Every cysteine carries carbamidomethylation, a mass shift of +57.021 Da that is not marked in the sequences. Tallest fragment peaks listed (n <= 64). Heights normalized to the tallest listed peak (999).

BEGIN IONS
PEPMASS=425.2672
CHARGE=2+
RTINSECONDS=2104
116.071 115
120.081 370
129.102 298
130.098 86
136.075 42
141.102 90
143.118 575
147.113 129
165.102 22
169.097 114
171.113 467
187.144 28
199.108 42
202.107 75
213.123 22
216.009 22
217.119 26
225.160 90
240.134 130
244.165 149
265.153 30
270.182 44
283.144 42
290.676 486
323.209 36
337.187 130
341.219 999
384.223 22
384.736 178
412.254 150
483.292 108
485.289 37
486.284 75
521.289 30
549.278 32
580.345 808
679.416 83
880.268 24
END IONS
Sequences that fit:
1) [+42.0106]-KVPAAPPK 90%
Molecular formula: C40H68N10O10
Mass error: +9.2 ppm
Intensity explained: 77%
Bond coverage: 7 of 7
Species: Homo sapiens
Precursor neutral mass: 848.520 Da
Order taken from the database: none
Matched peaks: y1 = 147.113, y2 = 244.165, y3 = 341.219, y4 = 412.254, y5 = 483.292, y6 = 580.345, y6++ = 290.676, y7 = 679.416, b1 = 171.113, b2 = 270.182, y1-H2O = 129.102, y3-H2O = 323.209, a1 = 143.118, int PA-CO = 141.102, int PA = 169.097, int PAA = 240.134, int PAAP = 337.187

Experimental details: The sample was prepared from Homo sapiens. Sample details: strain: SUP-B15; material: cells; extract: HLA class I bound peptides (immunoprecipitation); method: Q Exactive. The peptide ions were fragmented by HCD.